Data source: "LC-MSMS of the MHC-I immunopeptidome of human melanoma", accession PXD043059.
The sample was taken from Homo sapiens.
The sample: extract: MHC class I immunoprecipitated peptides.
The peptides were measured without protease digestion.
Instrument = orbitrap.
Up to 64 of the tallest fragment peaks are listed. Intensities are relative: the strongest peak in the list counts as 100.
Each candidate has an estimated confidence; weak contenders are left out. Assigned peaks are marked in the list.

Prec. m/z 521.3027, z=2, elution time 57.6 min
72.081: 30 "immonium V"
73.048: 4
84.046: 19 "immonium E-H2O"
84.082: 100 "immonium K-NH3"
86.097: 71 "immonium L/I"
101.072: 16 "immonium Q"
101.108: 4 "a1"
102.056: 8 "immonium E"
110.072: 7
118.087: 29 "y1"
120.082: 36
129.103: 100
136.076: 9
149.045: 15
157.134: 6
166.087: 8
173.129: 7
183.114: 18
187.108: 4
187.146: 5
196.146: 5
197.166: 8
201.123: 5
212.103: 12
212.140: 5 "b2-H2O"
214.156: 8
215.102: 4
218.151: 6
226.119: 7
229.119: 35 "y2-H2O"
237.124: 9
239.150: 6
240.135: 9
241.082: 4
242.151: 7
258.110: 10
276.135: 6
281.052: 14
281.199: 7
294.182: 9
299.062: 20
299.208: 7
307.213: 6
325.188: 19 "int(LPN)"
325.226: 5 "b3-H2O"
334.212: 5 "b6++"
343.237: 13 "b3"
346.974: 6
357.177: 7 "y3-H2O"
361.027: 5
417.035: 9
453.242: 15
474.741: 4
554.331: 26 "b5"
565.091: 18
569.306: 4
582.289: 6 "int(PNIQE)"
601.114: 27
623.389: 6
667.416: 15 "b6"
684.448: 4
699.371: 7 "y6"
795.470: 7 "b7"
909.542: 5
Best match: KTLPNIQEV
Certainty: 99%
Molecular formula: C46H80N12O15 | Precursor error: +4.1 ppm | Explained intensity: 46% | From protein: Myotubularin-related protein 10 (MTMR10, Q9NXD2) | Residues: 334-342 | Species: Homo sapiens